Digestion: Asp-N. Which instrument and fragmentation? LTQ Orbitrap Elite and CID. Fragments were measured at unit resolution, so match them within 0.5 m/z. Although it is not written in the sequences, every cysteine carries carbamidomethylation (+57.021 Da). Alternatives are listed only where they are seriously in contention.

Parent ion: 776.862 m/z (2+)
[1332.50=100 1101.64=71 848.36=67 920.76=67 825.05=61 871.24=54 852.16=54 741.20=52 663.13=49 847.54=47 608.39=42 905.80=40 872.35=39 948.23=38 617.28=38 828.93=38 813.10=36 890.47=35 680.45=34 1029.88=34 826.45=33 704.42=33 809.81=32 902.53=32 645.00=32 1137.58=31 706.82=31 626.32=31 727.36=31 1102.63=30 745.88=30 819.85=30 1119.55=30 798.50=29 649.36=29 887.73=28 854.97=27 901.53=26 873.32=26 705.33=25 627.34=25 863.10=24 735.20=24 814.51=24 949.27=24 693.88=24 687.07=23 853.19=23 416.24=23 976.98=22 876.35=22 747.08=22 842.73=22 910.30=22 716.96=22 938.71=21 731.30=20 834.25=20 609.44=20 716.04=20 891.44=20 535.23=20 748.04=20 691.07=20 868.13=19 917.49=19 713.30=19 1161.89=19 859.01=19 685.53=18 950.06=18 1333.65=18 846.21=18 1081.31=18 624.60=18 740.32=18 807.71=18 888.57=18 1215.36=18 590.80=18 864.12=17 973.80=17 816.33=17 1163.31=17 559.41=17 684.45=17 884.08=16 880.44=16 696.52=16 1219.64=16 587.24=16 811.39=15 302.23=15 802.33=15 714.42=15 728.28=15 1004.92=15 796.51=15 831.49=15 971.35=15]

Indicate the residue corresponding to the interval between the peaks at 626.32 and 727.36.
Between the peaks lies a gap of 101.04, matching threonine (T), for which the residue mass is 101.05.

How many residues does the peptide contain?
13 amino acid residues.

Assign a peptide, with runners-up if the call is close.
1) DWNPITYEEALTT (0.99)

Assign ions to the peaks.
y6+ at 663.13 | y7+ at 826.45 | y10+ at 1137.58 | b2+ at 302.23 | b3+ at 416.24 | b5+ at 626.32 | b6+ at 727.36 | b7+ at 890.47 | b10+ at 1219.64 | b11+ at 1332.50 | y10-H2O+ at 1119.55 | b6+ isotope at 728.28 | b7+ isotope at 891.44 | b11+ isotope at 1333.65

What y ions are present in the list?
y6, y7 and y10.